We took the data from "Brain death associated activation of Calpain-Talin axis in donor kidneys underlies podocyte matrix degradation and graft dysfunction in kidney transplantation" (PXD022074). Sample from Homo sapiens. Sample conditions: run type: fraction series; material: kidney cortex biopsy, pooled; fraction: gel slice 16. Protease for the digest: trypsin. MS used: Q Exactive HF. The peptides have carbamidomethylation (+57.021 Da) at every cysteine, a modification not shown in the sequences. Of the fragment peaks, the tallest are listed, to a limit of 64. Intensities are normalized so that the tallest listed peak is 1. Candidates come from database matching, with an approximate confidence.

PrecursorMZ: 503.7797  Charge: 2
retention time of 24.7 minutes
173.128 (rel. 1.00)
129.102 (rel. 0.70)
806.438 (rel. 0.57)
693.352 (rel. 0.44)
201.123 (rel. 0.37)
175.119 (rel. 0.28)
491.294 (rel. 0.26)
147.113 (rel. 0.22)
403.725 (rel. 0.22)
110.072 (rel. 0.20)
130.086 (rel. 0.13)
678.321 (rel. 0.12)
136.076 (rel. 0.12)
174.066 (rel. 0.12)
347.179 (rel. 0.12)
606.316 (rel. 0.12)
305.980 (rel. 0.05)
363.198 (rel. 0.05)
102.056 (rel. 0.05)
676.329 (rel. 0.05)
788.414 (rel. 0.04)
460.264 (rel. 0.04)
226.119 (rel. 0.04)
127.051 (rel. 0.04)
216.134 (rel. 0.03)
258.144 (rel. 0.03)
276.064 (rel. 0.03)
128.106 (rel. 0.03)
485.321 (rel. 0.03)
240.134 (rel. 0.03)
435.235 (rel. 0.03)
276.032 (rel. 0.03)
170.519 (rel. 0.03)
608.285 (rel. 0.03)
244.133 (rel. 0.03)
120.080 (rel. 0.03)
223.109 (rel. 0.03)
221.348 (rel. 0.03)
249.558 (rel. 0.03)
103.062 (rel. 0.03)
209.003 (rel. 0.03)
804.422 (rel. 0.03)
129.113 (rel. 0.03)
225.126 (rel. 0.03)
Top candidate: SILSDKTSR
Estimated probability: 99%
Mods: none; Elemental formula: C41H75N13O16; Monoisotopic mass: 1005.5455 Da; Precursor error: -0.6 ppm; Cleavages seen: 7 of 8; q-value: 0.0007; Protein match: Zinc transporter 7 (SLC30A7, Q8NEW0); Species: Homo sapiens; Residues whose order the peaks leave open: T7-S8
Assigned peaks:
173.128 (rel. 1.00) = a2
129.102 (rel. 0.70) = unknown
806.438 (rel. 0.57) = y7
693.352 (rel. 0.44) = y6
201.123 (rel. 0.37) = b2
175.119 (rel. 0.28) = y1
491.294 (rel. 0.26) = y4
147.113 (rel. 0.22) = unknown
403.725 (rel. 0.22) = y7^2
110.072 (rel. 0.20) = unknown
130.086 (rel. 0.13) = unknown
678.321 (rel. 0.12) = unknown
136.076 (rel. 0.12) = unknown
174.066 (rel. 0.12) = unknown
347.179 (rel. 0.12) = y6^2
606.316 (rel. 0.12) = y5
305.980 (rel. 0.05) = unknown
363.198 (rel. 0.05) = y3
102.056 (rel. 0.05) = unknown
676.329 (rel. 0.05) = y6-NH3
788.414 (rel. 0.04) = unknown
460.264 (rel. 0.04) = y8^2
226.119 (rel. 0.04) = unknown
127.051 (rel. 0.04) = unknown
216.134 (rel. 0.03) = unknown
258.144 (rel. 0.03) = unknown
276.064 (rel. 0.03) = unknown
128.106 (rel. 0.03) = unknown
485.321 (rel. 0.03) = unknown
240.134 (rel. 0.03) = unknown
435.235 (rel. 0.03) = unknown
276.032 (rel. 0.03) = unknown
170.519 (rel. 0.03) = unknown
608.285 (rel. 0.03) = unknown
244.133 (rel. 0.03) = unknown
120.080 (rel. 0.03) = unknown
223.109 (rel. 0.03) = unknown
221.348 (rel. 0.03) = unknown
249.558 (rel. 0.03) = unknown
103.062 (rel. 0.03) = unknown
209.003 (rel. 0.03) = unknown
804.422 (rel. 0.03) = unknown
129.113 (rel. 0.03) = imm(R)
225.126 (rel. 0.03) = unknown